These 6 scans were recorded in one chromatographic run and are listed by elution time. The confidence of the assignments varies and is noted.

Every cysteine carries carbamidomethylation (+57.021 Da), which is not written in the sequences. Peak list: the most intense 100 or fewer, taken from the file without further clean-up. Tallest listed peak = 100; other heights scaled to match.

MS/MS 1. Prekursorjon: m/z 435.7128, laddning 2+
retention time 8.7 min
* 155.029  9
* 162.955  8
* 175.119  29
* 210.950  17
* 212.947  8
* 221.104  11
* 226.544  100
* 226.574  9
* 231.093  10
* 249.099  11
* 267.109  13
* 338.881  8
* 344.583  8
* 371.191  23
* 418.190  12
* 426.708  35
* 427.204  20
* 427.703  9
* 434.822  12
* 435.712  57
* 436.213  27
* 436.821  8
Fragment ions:
175.119 → y1
371.191 → y6^2+
267.109 → b2
249.099 → b2-18
426.708 → parent-18^2+
427.204 → parent-17^2+
435.712 → parent^2+
427.703 → parent-17^2+ isotope
436.213 → parent^2+ isotope
Putative peptide: EHDASRR (confidence 0.50)

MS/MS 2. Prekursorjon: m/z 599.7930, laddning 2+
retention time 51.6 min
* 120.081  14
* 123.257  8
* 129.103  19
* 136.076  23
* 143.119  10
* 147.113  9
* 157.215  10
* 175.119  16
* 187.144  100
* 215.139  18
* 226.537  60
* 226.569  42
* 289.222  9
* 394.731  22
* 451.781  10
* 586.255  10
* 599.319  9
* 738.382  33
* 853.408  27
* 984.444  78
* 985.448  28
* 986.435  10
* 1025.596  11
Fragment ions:
175.119 → y1
738.382 → y6
853.408 → y7
984.444 → y8
215.139 → b2
187.144 → a2
136.076 → immonium Y
985.448 → y8 isotope
Putative peptide: TIMDSYEIAR (confidence 0.90)
Matched intensity: 56%
Cleavages seen: 4 of 9
From protein: GST N-terminal domain-containing protein (FOMPIDRAFT_1142855, S8EEE3)

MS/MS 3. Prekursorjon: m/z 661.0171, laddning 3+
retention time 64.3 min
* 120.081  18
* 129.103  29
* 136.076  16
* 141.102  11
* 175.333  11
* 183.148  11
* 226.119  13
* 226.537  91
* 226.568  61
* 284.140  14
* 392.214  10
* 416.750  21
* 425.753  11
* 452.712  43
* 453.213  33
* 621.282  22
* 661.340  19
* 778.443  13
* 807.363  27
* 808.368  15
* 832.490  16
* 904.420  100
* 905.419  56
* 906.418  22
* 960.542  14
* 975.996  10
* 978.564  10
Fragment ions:
392.214 → y4
621.282 → y6
807.363 → y7
904.420 → y8
452.712 → y8^2+
226.119 → b3
778.443 → b8
978.564 → b10
129.103 → y1-18
960.542 → b10-18
284.140 → internal PW
453.213 → y8^2+ isotope
808.368 → y7 isotope
905.419 → y8 isotope
906.418 → y8 2nd isotope
Putative peptide: GAPIKPVDISVPWNDSTGK (confidence 0.90)
Matched intensity: 59%
Cleavages seen: 7 of 18
From protein: Eukaryotic translation initiation factor 3 subunit B (PRT1, S8E830)

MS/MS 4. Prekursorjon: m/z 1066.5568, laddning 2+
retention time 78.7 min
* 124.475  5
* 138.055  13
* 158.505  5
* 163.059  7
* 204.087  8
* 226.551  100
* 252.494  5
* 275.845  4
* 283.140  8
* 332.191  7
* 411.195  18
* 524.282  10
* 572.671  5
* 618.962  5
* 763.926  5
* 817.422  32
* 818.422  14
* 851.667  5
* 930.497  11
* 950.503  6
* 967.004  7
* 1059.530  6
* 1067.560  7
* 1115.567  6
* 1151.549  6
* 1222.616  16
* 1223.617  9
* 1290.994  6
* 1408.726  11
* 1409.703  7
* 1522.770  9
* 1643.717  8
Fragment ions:
332.191 → y3
817.422 → y8
930.497 → y9
1059.530 → y10
1222.616 → y11
1408.726 → y13
283.140 → internal PGQ
411.195 → internal PGQQ
524.282 → internal PGQQI
818.422 → y8 isotope
1223.617 → y11 isotope
Putative peptide: VTPGQQISVYELPSMGLQGK (confidence 0.90)
Matched intensity: 38%
Cleavages seen: 6 of 19

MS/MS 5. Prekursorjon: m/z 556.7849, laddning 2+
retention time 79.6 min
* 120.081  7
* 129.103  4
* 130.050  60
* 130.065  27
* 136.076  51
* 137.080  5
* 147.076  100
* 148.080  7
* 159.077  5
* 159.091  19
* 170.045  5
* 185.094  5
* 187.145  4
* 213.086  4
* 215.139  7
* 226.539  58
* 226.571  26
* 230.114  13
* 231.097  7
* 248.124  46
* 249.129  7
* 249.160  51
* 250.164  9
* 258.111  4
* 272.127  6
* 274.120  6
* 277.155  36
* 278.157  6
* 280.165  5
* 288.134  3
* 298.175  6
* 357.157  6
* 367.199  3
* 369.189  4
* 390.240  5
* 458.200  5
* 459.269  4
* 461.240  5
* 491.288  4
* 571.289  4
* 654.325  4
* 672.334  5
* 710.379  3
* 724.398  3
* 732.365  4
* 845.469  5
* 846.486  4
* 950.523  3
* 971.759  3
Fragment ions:
147.076 → y1
277.155 → b2
390.240 → b3
491.288 → b4
130.050 → y1-17
249.160 → a2
187.145 → internal LT-28
215.139 → internal LT
274.120 → internal WS
288.134 → internal TW
136.076 → immonium Y
159.091 → immonium W
137.080 → immonium Y isotope
148.080 → y1 isotope
250.164 → a2 isotope
278.157 → b2 isotope
Putative peptide: LYLTTTWSQ (confidence 0.90)
Matched intensity: 55%
Cleavages seen: 4 of 8
From protein: Probable beta-glucosidase G (FOMPIDRAFT_160021, S8EZD8)

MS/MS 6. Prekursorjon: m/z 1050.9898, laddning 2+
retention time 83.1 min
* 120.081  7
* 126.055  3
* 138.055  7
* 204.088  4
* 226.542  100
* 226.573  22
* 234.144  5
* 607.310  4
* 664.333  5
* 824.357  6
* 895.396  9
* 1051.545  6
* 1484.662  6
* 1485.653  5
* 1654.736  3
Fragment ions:
234.144 → y2
607.310 → y5
664.333 → y6
824.357 → y7
895.396 → y8
1484.662 → y13
1654.736 → y15
120.081 → immonium F
1485.653 → y13 isotope
Putative peptide: LGFEGITCNTLACGPFESK (confidence 0.90)
Matched intensity: 26%
Cleavages seen: 7 of 18

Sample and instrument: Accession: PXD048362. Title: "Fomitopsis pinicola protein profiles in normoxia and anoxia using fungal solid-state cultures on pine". Organism of origin: Fomitopsis pinicola. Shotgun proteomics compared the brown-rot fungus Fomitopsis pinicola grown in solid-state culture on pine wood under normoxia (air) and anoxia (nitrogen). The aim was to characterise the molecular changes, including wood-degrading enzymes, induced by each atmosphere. Protease used: trypsin. Spectrometer: Orbitrap Exploris 480.